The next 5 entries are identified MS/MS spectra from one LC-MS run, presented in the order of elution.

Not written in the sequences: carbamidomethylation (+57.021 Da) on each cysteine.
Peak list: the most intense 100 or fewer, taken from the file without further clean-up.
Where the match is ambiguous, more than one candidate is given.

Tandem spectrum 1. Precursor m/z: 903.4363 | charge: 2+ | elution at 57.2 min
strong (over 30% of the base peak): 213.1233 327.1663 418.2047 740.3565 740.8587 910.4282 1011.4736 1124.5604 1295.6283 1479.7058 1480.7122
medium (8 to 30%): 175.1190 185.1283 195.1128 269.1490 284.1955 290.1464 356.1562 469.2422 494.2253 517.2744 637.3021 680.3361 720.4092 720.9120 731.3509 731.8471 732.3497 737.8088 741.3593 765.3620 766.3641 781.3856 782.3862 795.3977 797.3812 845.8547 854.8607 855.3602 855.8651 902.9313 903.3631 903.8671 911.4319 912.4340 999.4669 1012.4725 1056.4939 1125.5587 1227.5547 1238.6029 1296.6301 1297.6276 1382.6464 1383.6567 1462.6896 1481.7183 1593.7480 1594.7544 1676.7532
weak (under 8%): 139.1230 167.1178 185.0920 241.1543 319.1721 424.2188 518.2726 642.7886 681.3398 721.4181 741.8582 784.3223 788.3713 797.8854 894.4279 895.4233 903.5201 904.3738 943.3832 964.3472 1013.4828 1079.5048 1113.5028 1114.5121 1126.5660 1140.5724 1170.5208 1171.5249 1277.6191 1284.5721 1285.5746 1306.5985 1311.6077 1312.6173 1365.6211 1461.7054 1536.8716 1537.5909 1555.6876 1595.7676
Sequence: (+42.01)-VANPSGNLTETYVQDR
Confidence: 99%
Modifications: acetylation on the N-terminus
Backbone bonds with an ion: 14 of 15
Peak labels: 175.1190 y1, 185.0920 internal PS, 185.1283 a2, 195.1128 b2-H2O, 213.1233 b2, 290.1464 y2, 327.1663 b3, 356.1562 internal NPSG, 418.2047 y3, 424.2188 b4, 469.2422 internal PSGNL, 494.2253 b5-NH3, 517.2744 y4, 518.2726 y4 isotope, 680.3361 y5, 681.3398 y5 isotope, 731.3509 y13-H2O++, 731.8471 y13-NH3++, 732.3497 y13-NH3++ isotope, 740.3565 y13++, 740.8587 y13++ isotope, 741.3593 y13++ 2nd isotope, 741.8582 y13++ 3rd isotope, 781.3856 y6, 782.3862 y6 isotope, 788.3713 y14-H2O++, 795.3977 b8, 797.3812 y14++, 797.8854 y14++ isotope, 894.4279 precursor-H2O++, 910.4282 y7, 911.4319 y7 isotope, 1011.4736 y8, 1012.4725 y8 isotope, 1013.4828 y8 2nd isotope, 1124.5604 y9, 1125.5587 y9 isotope, 1126.5660 y9 2nd isotope, 1238.6029 y10, 1277.6191 y11-H2O, 1295.6283 y11, 1296.6301 y11 isotope, 1297.6276 y11 2nd isotope, 1365.6211 y12-NH3, 1382.6464 y12, 1383.6567 y12 isotope, 1461.7054 y13-H2O, 1462.6896 y13-NH3, 1479.7058 y13, 1480.7122 y13 isotope, 1481.7183 y13 2nd isotope, 1593.7480 y14, 1594.7544 y14 isotope, 1595.7676 y14 2nd isotope

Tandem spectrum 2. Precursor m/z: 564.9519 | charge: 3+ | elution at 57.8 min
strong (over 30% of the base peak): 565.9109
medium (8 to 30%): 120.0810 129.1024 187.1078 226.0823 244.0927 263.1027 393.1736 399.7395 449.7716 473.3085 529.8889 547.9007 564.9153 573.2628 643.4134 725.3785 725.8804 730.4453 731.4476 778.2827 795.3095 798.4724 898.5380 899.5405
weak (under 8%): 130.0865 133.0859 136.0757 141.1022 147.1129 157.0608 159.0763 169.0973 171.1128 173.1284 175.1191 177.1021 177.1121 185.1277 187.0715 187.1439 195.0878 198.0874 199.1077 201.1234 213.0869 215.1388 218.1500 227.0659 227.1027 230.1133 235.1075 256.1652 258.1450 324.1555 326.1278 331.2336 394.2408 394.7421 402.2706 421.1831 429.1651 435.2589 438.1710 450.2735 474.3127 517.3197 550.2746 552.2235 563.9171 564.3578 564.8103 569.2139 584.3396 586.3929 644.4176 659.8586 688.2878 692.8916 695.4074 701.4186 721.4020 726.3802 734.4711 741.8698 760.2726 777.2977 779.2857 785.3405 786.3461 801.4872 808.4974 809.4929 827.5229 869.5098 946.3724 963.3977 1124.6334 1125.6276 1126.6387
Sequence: (+42.01)-SNMGHPEPASGLAALAK
Confidence: 99%
Modifications: acetylation on the N-terminus
Backbone bonds with an ion: 13 of 16
Peak labels: 129.1024 y1-H2O, 130.0865 y1-NH3, 147.1129 y1, 201.1234 y2-NH3, 218.1500 y2, 226.0823 b2-H2O, 227.0659 b2-NH3, 244.0927 b2, 256.1652 internal LAA, 258.1450 internal SGL, 324.1555 internal PEP, 326.1278 internal MGH, 331.2336 y3, 402.2706 y4, 421.1831 internal GHPE, 438.1710 b8-NH3++, 449.7716 y10++, 450.2735 y10++ isotope, 473.3085 y5, 474.3127 y5 isotope, 569.2139 b5, 586.3929 y6, 643.4134 y7, 644.4176 y7 isotope, 659.8586 y14++, 725.3785 y15++, 725.8804 y15++ isotope, 726.3802 y15++ 2nd isotope, 730.4453 y8, 731.4476 y8 isotope, 777.2977 b7-H2O, 778.2827 b7-NH3, 779.2857 b7-NH3 isotope, 795.3095 b7, 801.4872 y9, 898.5380 y10, 899.5405 y10 isotope, 946.3724 b9-NH3, 963.3977 b9, 1124.6334 y12, 1125.6276 y12 isotope, 1126.6387 y12 2nd isotope

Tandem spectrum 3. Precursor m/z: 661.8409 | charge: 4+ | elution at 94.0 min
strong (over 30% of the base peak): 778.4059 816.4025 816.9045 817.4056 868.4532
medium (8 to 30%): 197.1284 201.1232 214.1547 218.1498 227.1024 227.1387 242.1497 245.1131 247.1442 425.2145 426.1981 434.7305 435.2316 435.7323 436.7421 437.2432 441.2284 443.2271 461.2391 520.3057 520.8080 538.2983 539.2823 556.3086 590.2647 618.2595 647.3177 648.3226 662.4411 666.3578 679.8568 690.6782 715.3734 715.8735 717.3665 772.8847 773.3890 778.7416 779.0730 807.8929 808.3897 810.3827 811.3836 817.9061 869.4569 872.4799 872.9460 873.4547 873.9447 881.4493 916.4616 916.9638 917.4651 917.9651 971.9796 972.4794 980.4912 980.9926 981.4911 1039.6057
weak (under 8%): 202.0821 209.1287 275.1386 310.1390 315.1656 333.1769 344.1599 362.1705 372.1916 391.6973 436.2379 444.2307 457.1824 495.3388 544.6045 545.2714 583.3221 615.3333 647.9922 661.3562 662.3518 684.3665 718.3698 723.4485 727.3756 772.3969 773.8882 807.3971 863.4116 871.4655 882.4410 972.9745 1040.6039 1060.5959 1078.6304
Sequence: QISNLQQSISDAEQRGENALKDAK at M+1
Confidence: 90%
Modifications: none
Backbone bonds with an ion: 14 of 23
Peak labels: 201.1232 y2-NH3, 202.0821 internal SN, 214.1547 a2, 218.1498 y2, 242.1497 b2, 315.1656 y3-H2O, 333.1769 y3, 425.2145 b4-H2O, 426.1981 b4-NH3, 443.2271 b4, 444.2307 b4 isotope, 538.2983 b5-H2O, 539.2823 b5-NH3, 544.6045 y15+++, 556.3086 b5, 615.3333 y11++, 666.3578 b6-H2O, 679.8568 y12++, 684.3665 b6, 715.3734 y13++, 715.8735 y13++ isotope, 772.3969 y21+++, 772.8847 y14++, 773.3890 y14++ isotope, 773.8882 y14++ 2nd isotope, 807.3971 y15-H2O++, 807.8929 y15-NH3++, 808.3897 y15-NH3++ isotope, 816.4025 y15++, 816.9045 y15++ isotope, 817.4056 y15++ 2nd isotope, 817.9061 y15++ 3rd isotope, 872.9460 y16++, 873.4547 y16++ isotope, 881.4493 b8-H2O, 916.4616 y17++, 916.9638 y17++ isotope, 917.4651 y17++ 2nd isotope, 917.9651 y17++ 3rd isotope, 971.9796 y18-NH3++, 972.4794 y18-NH3++ isotope, 972.9745 y18-NH3++ 2nd isotope, 980.4912 y18++, 980.9926 y18++ isotope, 981.4911 y18++ 2nd isotope

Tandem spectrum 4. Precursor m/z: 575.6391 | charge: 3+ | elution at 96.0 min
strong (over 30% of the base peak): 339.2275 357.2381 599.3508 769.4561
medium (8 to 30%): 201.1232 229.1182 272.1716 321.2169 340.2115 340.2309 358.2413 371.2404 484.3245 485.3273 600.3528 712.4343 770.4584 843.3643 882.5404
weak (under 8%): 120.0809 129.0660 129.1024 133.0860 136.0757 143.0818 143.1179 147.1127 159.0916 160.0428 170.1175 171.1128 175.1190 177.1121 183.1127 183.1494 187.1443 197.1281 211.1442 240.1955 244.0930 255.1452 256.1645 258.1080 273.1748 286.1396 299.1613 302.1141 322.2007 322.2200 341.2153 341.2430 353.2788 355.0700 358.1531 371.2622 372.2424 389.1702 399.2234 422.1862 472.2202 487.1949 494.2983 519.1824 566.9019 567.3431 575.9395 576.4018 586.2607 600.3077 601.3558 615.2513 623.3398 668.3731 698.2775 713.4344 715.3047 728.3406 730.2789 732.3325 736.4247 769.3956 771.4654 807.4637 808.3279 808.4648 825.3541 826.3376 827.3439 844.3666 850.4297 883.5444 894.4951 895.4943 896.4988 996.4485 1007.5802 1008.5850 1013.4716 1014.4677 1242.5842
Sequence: LDWGNEQLGLDLVPR
Confidence: 99%
Modifications: none
Backbone bonds with an ion: 12 of 14
Peak labels: 159.0916 immonium W, 175.1190 y1, 201.1232 a2, 229.1182 b2, 255.1452 y2-NH3, 272.1716 y2, 273.1748 y2 isotope, 286.1396 internal GLD, 358.1531 internal WGN, 371.2404 y3, 372.2424 y3 isotope, 399.2234 internal LGLD, 472.2202 b4, 484.3245 y4, 485.3273 y4 isotope, 487.1949 internal WGNE, 586.2607 b5, 599.3508 y5, 600.3528 y5 isotope, 601.3558 y5 2nd isotope, 698.2775 b6-NH3, 712.4343 y6, 713.4344 y6 isotope, 715.3047 b6, 769.4561 y7, 770.4584 y7 isotope, 771.4654 y7 2nd isotope, 825.3541 b7-H2O, 826.3376 b7-NH3, 827.3439 b7-NH3 isotope, 843.3643 b7, 844.3666 b7 isotope, 882.5404 y8, 883.5444 y8 isotope, 996.4485 b9-NH3, 1013.4716 b9, 1014.4677 b9 isotope

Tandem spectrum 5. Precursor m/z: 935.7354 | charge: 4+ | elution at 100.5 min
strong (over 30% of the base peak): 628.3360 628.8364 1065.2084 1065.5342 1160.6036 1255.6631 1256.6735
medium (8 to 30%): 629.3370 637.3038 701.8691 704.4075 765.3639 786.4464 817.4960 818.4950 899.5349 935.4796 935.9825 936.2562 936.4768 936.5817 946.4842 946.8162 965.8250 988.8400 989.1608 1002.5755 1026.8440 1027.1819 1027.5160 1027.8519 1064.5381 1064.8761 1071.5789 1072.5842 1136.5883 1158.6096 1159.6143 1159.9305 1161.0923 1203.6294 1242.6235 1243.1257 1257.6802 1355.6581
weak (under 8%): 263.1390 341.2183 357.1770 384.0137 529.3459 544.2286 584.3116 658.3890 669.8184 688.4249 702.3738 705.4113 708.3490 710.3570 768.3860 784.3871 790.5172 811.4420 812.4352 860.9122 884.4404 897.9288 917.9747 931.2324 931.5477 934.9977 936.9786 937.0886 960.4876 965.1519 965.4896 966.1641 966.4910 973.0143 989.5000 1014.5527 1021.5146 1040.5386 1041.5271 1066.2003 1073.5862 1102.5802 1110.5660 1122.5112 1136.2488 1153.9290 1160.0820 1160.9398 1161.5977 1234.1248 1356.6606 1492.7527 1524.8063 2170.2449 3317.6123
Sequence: RVYATILNAGTNTDGFKEQGVTFPSGDIQEQLIR at M+1
Confidence: 90%
Modifications: none
Backbone bonds with an ion: 13 of 33
Peak labels: 263.1390 internal VY, 341.2183 internal ILN, 357.1770 internal DIQ, 529.3459 y4, 628.3360 y11++, 628.8364 y11++ isotope, 629.3370 y11++ 2nd isotope, 658.3890 y5, 701.8691 y12++, 702.3738 y12++ isotope, 704.4075 b6, 705.4113 b6 isotope, 786.4464 y6, 817.4960 b7, 818.4950 b7 isotope, 899.5349 y7, 931.2324 precursor-NH3++++, 935.4796 precursor++++, 1002.5755 b9, 1014.5527 y8, 1040.5386 b19++, 1071.5789 y9, 1072.5842 y9 isotope, 1073.5862 y9 2nd isotope, 1158.6096 y10, 1159.6143 y10 isotope, 1160.0820 b22-H2O++, 1234.1248 b23-NH3++, 1242.6235 b23++, 1243.1257 b23++ isotope, 1255.6631 y11, 1256.6735 y11 isotope, 1257.6802 y11 2nd isotope

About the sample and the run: The sample analysed here came from Homo sapiens. SILAC-labelled A549 cells stimulated with TNF-alpha; tryptic digests enriched for phosphopeptides (TiO2) or diGly peptides (anti-K-GG, SCX fractions); FLAG-TNF receptor complex pull-downs separated by SDS-PAGE with in-gel digestion; LC-MS/MS on Q Exactive. enzyme=trypsin. MS2 fragmentation method: HCD.